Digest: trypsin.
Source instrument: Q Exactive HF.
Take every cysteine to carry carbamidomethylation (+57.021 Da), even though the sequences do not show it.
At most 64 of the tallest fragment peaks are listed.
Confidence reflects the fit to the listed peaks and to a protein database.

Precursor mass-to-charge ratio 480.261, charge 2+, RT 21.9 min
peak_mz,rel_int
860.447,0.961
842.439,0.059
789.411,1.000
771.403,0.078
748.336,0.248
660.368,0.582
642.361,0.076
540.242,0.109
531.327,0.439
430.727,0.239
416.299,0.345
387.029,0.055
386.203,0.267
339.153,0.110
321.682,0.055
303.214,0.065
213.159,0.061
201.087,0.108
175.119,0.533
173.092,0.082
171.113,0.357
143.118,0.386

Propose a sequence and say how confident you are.
VAEEDLKR 0.99

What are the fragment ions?
a2 143.12
b2 171.11
int AE-CO 173.09
y1 175.12
int AE 201.09
y2 303.21
y5-H2O++ 321.68
y6-H2O++ 386.20
y3 416.30
y7++ 430.73
y4 531.33
y5-H2O 642.36
y5 660.37
y6-H2O 771.40
y6 789.41
y7-H2O 842.44
y7 860.45

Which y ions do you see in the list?
y1, y2, y3, y4, y5, y6 and y7.

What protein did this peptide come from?
T-complex protein 1 subunit eta (KK1_005783, A0A151U1K0), residues 312 to 319.